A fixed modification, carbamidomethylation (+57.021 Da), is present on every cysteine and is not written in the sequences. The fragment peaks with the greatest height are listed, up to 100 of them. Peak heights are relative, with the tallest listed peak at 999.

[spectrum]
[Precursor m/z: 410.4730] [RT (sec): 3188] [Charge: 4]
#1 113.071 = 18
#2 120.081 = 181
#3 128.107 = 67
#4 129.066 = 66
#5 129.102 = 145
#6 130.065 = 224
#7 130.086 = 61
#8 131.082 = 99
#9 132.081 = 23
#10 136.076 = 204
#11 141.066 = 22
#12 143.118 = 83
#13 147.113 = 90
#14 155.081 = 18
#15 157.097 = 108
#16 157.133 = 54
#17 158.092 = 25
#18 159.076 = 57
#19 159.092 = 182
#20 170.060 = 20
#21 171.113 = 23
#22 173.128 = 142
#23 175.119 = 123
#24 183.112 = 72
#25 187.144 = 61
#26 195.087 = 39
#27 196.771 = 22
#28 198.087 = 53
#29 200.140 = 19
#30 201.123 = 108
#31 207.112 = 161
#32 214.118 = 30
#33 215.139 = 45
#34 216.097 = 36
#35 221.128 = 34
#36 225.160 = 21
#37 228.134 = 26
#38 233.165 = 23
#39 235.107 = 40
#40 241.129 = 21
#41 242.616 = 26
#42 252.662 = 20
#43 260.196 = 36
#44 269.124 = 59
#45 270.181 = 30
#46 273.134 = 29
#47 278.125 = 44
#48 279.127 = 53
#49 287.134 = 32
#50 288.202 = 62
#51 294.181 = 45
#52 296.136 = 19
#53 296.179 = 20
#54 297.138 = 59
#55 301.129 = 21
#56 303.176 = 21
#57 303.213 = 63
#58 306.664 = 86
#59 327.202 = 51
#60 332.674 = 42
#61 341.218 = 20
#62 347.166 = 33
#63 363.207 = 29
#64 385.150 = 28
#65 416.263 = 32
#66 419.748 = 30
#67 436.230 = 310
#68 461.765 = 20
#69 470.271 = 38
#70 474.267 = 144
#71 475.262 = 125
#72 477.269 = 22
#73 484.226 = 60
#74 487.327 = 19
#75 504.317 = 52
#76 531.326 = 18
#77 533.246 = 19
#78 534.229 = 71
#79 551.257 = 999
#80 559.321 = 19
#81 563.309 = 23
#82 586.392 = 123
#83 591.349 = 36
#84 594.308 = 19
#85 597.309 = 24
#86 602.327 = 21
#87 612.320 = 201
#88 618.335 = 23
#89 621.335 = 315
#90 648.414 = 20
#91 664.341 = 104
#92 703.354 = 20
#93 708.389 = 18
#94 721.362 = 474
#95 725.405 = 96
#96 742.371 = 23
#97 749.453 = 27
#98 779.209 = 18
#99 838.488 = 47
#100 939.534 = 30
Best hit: GASAINWTLIHGDRK (high)
Mass error: -0.5 ppm
Backbone bonds with an ion: 11 of 14
Taxon: Dicentrarchus labrax
Neutral mass: 1637.863 Da
Order taken from the database: G1-A2, I5-N6, G12-D13
Peak annotations:
- 129.066: b_2
- 129.102: y_1-H2O
- 130.086: y_1-NH3
- 147.113: y_1
- 159.092: y_4³⁺
- 198.087: b_3-H2O
- 216.097: b_3
- 269.124: b_4-H2O
- 287.134: b_4
- 303.213: y_2
- 306.664: y_5²⁺
- 363.207: y_6²⁺
- 419.748: y_7²⁺
- 470.271: y_8²⁺
- 475.262: y_4
- 563.309: y_9²⁺
- 594.308: y_5-H2O
- 612.320: y_5
- 725.405: y_6
- 838.488: y_7
- 939.534: y_8

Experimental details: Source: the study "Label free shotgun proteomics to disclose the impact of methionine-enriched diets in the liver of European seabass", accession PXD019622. The sample was sourced from Dicentrarchus labrax. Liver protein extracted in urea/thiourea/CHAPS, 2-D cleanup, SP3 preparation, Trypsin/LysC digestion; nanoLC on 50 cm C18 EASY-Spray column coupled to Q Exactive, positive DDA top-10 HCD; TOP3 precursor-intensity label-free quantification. Sample details: material: liver; time: 85 days of feeding. Peptides were generated by digestion with trypsin. Spectrometer: Q Exactive.